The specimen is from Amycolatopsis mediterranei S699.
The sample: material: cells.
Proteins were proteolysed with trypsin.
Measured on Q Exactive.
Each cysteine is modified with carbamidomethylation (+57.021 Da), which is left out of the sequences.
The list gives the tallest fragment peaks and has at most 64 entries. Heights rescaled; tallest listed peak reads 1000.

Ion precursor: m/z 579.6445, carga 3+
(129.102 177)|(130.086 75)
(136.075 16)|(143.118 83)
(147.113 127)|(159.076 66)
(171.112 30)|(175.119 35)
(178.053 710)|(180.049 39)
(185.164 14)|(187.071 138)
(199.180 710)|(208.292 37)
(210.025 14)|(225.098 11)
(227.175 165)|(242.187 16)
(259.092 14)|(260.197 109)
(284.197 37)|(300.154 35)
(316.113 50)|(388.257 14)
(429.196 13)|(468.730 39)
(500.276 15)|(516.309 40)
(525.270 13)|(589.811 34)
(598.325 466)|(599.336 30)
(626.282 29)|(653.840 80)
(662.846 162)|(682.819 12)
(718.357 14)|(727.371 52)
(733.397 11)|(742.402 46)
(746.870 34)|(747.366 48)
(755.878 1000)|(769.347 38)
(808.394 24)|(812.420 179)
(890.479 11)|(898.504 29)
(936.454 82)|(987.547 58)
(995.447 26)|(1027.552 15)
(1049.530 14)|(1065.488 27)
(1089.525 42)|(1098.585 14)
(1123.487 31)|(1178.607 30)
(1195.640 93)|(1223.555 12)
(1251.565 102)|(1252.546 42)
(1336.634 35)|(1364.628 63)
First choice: LLGEEPAERPEGAQLK
How sure: 99%
Modified residues: none
Formula: C75H125N21O26
Theoretical neutral mass: 1735.9105 Da
Precursor mass error: +0.7 ppm
Cleavages seen: 13 of 15
Protein: Oxidoreductase (RAM_10460, A0A9R0NU19)
Residues the ladder does not order: P10-E11, G12-A13
Annotated peaks: 147.113 [y1+], 260.197 [y2+], 388.257 [y3+], 516.309 [y5+], 742.402 [y7+], 898.504 [y8+], 1027.552 [y9+], 1098.585 [y10+], 1195.640 [y11+], 598.325 [y11++], 662.846 [y12++], 727.371 [y13++], 755.878 [y14++], 812.420 [y15++], 227.175 [b2+], 284.197 [b3+], 129.102 [y1-H2O+], 130.086 [y1-NH3+], 242.187 [y2-H2O+], 1178.607 [y11-NH3+], 589.811 [y11-NH3++], 653.840 [y12-H2O++], 718.357 [y13-H2O++], 746.870 [y14-H2O++], 747.366 [y14-NH3++], 199.180 [a2+], 143.118 [int. LG-CO], 159.076 [int. GE-CO], 171.112 [int. LG], 187.071 [int. GE], 259.092 [int. EE], 300.154 [int. LGE], 316.113 [int. GEE], 429.196 [int. LGEE]